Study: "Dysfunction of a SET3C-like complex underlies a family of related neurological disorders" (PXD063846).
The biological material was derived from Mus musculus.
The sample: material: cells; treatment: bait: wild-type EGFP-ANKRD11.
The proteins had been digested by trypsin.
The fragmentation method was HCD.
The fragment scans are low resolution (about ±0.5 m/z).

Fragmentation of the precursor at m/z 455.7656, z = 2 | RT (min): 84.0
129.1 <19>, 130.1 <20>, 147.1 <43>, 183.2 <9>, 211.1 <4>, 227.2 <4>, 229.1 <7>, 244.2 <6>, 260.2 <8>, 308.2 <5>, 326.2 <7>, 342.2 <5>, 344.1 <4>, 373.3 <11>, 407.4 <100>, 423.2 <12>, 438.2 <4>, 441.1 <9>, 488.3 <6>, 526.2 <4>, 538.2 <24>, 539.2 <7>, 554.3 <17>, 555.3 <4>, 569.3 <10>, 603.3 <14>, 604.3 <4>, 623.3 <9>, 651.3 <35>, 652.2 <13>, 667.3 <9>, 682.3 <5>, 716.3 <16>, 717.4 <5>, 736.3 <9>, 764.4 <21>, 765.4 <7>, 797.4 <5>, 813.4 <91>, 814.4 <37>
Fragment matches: {"y1 +K": 147.1, "y2 +I": 260.2, "y3 +L": 373.3, "y4 +D": 488.3, "y5 +D": 603.3, "y6 +I": 716.3, "y7 +P": 813.4, "y7^2+": 407.4, "b3 +PPI": 308.2, "b4 +D": 423.2, "b5 +D": 538.2, "b6 +L": 651.3, "b7 +I": 764.4, "y1-H2O": 129.1, "y1-NH3": 130.1, "a6": 623.3, "b5 isotope": 539.2, "y5 isotope": 604.3, "b6 isotope": 652.2, "y6 isotope": 717.4, "b7 isotope": 765.4, "y7 isotope": 814.4}
Best hit: PPIDDLIK
Probability correct: 0.99
Chemical formula: C42H71N9O13
Monoisotopic mass: 909.5171 Da
Mass error: -0.5 ppm
Share of listed intensity explained: 80%
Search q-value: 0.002
Neutral mass: 909.517 Da
Order taken from the database: none